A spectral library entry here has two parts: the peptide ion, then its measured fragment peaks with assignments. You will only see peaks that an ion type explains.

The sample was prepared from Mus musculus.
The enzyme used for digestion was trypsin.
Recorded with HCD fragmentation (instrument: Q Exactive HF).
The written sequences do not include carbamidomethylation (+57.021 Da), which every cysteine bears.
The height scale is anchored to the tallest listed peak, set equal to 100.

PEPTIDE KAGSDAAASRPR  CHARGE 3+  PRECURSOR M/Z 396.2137
101.108,25 [a1]
112.087,18 [immonium R-NH3]
129.066,12 [int. AG]
143.081,8 [int. AA]
175.118,49 [y1]
182.130,11 [b2-H2O]
183.112,20 [b2-NH3]
200.138,11 [b2]
216.098,11 [int. AGS]
260.088,15 [int. GSD]
272.171,49 [y2]
331.123,22 [int. AGSD]
364.711,47 [y7++]
459.220,12 [b5]
494.248,49 [y10++]
498.275,36 [y4-NH3]
515.304,15 [y4]
529.770,100 [y11++]
569.315,42 [y5-NH3]
586.341,20 [y5]
640.350,32 [y6-NH3]
657.376,20 [y6]
Posterior probability: 0.99

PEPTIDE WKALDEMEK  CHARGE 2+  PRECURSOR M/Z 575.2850
129.102,100 [y1-H2O]
130.086,9 [y1-NH3]
147.113,19 [y1]
159.091,60 [immonium W]
258.145,9 [y2-H2O]
276.155,10 [y2]
298.155,52 [b2-NH3]
315.181,9 [b2]
407.197,12 [y3]
429.199,6 [b7-NH3++]
518.225,6 [y4-H2O]
536.237,12 [y4]
651.266,10 [y5]
764.353,19 [y6]
835.387,75 [y7]
963.485,17 [y8]
Posterior probability: 0.99

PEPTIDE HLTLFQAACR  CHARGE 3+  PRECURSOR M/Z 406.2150
101.071,10 [immonium Q]
110.072,27 [immonium H]
120.081,100 [immonium F]
175.119,28 [y1]
251.151,14 [b2]
352.198,6 [b3]
447.272,8 [b4-H2O]
465.282,14 [b4]
477.224,23 [y4]
588.257,13 [y5-NH3]
605.281,7 [y5]
Posterior probability: 0.99